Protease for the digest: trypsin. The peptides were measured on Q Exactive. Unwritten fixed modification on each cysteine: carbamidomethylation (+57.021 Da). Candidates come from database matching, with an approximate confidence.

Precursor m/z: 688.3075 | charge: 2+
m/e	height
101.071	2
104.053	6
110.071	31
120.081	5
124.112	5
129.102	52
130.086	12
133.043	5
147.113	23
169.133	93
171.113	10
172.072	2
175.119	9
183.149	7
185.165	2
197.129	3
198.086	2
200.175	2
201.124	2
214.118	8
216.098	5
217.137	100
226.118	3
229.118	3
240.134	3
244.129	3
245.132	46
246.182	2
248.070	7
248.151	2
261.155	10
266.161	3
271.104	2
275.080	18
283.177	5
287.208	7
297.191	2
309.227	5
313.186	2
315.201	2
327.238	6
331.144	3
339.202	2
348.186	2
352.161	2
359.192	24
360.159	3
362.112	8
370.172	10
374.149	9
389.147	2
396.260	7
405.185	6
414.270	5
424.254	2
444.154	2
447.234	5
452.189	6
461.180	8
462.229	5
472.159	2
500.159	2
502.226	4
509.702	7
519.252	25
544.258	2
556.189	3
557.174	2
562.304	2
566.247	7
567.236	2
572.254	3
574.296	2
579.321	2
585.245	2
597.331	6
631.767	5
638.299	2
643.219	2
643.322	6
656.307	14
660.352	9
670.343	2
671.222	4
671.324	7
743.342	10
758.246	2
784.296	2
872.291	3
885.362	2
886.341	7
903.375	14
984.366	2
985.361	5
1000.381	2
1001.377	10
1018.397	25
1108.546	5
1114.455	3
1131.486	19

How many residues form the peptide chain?
Its length is 12 residues.

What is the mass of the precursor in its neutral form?
1374.600 Da = 2 × (m/z − 1.00728).

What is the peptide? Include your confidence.
LMIDCSHGNSNK (firm)

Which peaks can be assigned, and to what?
imm(M): 104.05
imm(H): 110.07
y1-H2O: 129.10
y1-NH3: 130.09
imm(C(cam)): 133.04
y1: 147.11
internal GN: 172.07
internal ID-CO: 201.12
a2: 217.14
internal ID: 229.12
y2-NH3: 244.13
b2: 245.13
internal CS: 248.07
y2: 261.16
y3: 348.19
internal MID: 360.16
internal IDC: 389.15
y8^2+: 452.19
y4: 462.23
internal DCSH: 500.16
y5-NH3: 502.23
y9^2+: 509.70
y5: 519.25
y10^2+: 566.25
y11^2+: 631.77
y6-H2O: 638.30
y6: 656.31
y7: 743.34
y8-H2O: 885.36
y8-NH3: 886.34
y8: 903.38
y9-H2O: 1000.38
y9-NH3: 1001.38
y9: 1018.40
y10-NH3: 1114.46
y10: 1131.49

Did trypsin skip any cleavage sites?
Count: 0.

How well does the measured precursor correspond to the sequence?
Referenced to the computed m/z of 688.3083, the error is -1.1 ppm.

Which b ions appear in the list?
b2.